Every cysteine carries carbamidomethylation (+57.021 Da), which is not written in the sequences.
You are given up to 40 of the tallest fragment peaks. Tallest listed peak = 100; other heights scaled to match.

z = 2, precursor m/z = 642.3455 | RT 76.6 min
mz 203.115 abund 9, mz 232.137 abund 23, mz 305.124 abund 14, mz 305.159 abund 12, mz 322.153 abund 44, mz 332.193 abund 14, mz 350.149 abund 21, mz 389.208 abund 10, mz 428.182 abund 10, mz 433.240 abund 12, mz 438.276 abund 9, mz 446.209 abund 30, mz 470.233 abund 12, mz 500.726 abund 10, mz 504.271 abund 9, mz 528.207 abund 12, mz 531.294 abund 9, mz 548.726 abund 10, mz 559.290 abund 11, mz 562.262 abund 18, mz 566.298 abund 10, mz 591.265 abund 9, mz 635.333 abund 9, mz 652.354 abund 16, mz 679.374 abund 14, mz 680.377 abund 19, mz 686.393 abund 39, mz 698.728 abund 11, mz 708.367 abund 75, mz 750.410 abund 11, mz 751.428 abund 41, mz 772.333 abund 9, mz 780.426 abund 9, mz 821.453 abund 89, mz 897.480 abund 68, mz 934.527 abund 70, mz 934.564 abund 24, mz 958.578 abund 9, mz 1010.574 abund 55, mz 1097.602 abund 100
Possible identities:
1. WYLIGFATNAK	99%
Mods: none
Molecular formula: C63H90N14O15
Calculated monoisotopic mass: 1282.6710 Da
Matched intensity: 44%
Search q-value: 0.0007
Neutral mass: 1282.676 Da
Marked peaks:
y10	1097.60
y8	821.45
y7	708.37
y9	934.53
a2	322.15
b2	350.15
y3	332.19
y4	433.24
y5	504.27

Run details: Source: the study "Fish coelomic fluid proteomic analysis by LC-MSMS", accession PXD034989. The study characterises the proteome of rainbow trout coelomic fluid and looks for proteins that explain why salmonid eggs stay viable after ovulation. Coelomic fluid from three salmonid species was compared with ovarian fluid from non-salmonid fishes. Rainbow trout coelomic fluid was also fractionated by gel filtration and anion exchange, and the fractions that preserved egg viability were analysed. Proteolytic enzyme: trypsin. The mass spectrometer used for acquisition was timsTOF Pro.